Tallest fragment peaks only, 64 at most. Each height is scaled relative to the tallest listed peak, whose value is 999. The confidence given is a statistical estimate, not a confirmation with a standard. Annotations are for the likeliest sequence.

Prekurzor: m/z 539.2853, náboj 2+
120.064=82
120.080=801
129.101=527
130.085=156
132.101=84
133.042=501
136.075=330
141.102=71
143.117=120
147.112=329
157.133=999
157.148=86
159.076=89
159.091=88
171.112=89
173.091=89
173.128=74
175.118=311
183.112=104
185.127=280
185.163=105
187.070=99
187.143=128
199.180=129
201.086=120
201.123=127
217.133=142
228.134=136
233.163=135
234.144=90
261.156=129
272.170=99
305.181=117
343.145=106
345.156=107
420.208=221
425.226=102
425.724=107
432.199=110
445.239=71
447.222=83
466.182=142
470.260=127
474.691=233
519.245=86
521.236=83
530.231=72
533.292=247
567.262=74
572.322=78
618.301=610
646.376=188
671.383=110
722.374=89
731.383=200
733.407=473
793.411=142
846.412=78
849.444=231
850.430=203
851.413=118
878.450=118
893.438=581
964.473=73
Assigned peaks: y1 +K (147.112) | y2 +S (234.144) | y3 +A (305.181) | y4 +D (420.208) | y5 +I (533.292) | y6 +L (646.376) | y7 +S (733.407) | y8 +C[+57.0215] (893.438) | y8^2 (447.222) | b2 +AL (185.127) | b3 +C[+57.0215] (345.156) | y1-H2O (129.101) | y1-NH3 (130.085) | a2 (157.133) | Imm-C(cam) (133.042)
Candidates:
  ALC[+57.0215]SLIDASK (prob. 99%)
Formula: C45H80N12O16S
Theoretical neutral mass: 1076.5536 Da
Mass error: +2.3 ppm
Intensity explained: 41%
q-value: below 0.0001
Source protein: Ran GTPase-activating protein 2 (ran-2, P34342)
Location: 185-194
Taxon: Caenorhabditis elegans
Precursor neutral mass: 1076.556 Da
Order not shown by the fragments: A1-L2

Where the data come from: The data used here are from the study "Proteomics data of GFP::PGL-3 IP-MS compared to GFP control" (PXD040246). Origin (species): Caenorhabditis elegans. The sample: material: embryos; treatment: heat stress (26 °C); extract: GFP-Trap immunoprecipitation. Digested with trypsin. Peptides were fragmented with HCD and the spectra were recorded on Orbitrap Exploris 480.